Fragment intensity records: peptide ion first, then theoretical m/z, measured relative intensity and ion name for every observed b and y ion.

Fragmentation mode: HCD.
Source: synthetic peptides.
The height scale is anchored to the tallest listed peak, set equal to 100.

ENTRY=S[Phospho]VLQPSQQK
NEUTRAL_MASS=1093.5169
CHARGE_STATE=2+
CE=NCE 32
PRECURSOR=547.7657
Peak m/z | abundance | annotation
---: | ---: | ---:
147.113 | 4 | y1+
267.074 | 13 | b2+
275.171 | 4 | y2+
294.161 | 1 | y5++
380.158 | 10 | b3+
403.230 | 2 | y3+
414.732 | 1 | y7++
490.262 | 8 | y4+
587.315 | 100 | y5+
715.373 | 14 | y6+
828.457 | 11 | y7+
$$$$

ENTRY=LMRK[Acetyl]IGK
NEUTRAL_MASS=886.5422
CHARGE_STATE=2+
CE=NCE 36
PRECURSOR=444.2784
Peak m/z | abundance | annotation
---: | ---: | ---:
147.113 | 78 | y1+
204.134 | 100 | y2+
244.166 | 7 | y4++
245.132 | 3 | b2+
286.173 | 16 | b4++
317.218 | 41 | y3+
387.736 | 25 | y6++
401.233 | 74 | b3+
487.324 | 11 | y4+
571.338 | 94 | b4+
643.425 | 41 | y5+
684.423 | 31 | b5+
741.444 | 47 | b6+
774.465 | 77 | y6+
$$$$

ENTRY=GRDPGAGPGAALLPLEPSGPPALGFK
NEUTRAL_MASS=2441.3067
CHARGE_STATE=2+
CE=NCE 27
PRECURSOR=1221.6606
Peak m/z | abundance | annotation
---: | ---: | ---:
147.113 | 1 | y1+
214.130 | 4 | b2+
294.181 | 2 | y2+
329.157 | 77 | b3+
351.203 | 13 | y3+
464.287 | 9 | y4+
483.231 | 2 | b5+
554.268 | 10 | b6+
611.290 | 8 | b7+
632.377 | 6 | y6+
729.429 | 26 | y7+
765.364 | 2 | b9+
786.451 | 17 | y8+
836.401 | 7 | b10+
857.450 | 2 | b19++
873.483 | 3 | y9+
905.976 | 2 | b20++
907.438 | 7 | b11+
954.502 | 3 | b21++
970.536 | 86 | y10+
990.021 | 4 | b22++
1020.522 | 17 | b12+
1046.563 | 10 | b23++
1057.586 | 2 | y23++
1075.074 | 4 | b24++
1099.578 | 11 | y11+
1133.606 | 100 | b13+
1148.608 | 12 | b25++
1193.150 | 2 | y25++
1212.662 | 28 | y12+
1230.659 | 2 | b14+
1309.715 | 74 | y13+
1343.743 | 10 | b15+
1422.799 | 9 | y14+
1472.786 | 61 | b16+
1535.883 | 3 | y15+
1569.838 | 2 | b17+
1606.920 | 3 | y16+
1656.870 | 5 | b18+
1713.892 | 13 | b19+
1832.032 | 2 | y19+
1889.053 | 2 | y20+
1979.035 | 3 | b22+
$$$$

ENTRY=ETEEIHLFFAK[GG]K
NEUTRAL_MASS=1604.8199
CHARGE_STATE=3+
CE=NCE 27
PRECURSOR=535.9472
Peak m/z | abundance | annotation
---: | ---: | ---:
147.113 | 22 | y1+
231.098 | 11 | b2+
304.182 | 11 | y4++
389.251 | 29 | y2+
460.288 | 55 | y3+
502.787 | 81 | y7++
559.329 | 72 | y8++
607.356 | 76 | y4+
623.851 | 79 | y9++
688.372 | 100 | y10++
738.896 | 26 | y11++
754.425 | 45 | y5+
867.509 | 33 | y6+
1004.568 | 6 | y7+
$$$$